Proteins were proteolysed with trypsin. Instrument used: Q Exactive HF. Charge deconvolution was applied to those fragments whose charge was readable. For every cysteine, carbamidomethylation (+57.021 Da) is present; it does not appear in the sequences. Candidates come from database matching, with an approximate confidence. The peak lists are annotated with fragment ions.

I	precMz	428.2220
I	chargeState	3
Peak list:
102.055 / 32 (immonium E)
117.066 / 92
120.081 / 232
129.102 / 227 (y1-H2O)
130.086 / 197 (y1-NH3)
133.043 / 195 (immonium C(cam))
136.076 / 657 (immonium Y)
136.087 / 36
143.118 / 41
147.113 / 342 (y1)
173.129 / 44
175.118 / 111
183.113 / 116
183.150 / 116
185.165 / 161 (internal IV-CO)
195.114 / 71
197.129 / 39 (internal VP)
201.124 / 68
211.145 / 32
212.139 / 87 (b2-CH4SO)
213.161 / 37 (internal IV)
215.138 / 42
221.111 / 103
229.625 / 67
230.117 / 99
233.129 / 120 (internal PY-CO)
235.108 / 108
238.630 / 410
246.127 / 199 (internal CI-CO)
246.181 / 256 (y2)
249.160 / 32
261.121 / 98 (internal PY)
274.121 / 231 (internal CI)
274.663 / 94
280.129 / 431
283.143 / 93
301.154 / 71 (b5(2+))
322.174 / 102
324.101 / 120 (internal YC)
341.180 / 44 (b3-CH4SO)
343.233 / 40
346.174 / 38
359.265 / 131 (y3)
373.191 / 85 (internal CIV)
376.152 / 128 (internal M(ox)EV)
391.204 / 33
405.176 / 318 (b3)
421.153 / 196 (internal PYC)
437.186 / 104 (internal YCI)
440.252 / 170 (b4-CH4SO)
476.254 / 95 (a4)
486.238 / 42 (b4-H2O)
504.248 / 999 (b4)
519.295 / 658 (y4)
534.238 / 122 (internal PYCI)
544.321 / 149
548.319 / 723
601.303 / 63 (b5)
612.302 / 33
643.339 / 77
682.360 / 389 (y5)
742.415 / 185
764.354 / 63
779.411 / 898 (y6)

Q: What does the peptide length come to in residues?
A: Peptide length = 10 residues.

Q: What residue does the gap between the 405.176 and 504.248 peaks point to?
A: The residue mass of valine (V) is 99.068, which matches the gap of 99.072.

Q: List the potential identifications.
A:
1) KM(ox)EVPYCIVK | 99%

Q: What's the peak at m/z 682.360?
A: m/z: 682.360 | Ion: y5 | Description: the last 5 residues (YCIVK), charge 1+

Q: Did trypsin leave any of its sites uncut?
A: 1: after K1.

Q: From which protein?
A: Large ribosomal subunit protein eL8z (RPL7AA, P49692), residues 167 to 176; number of other genes with the same peptide: 4.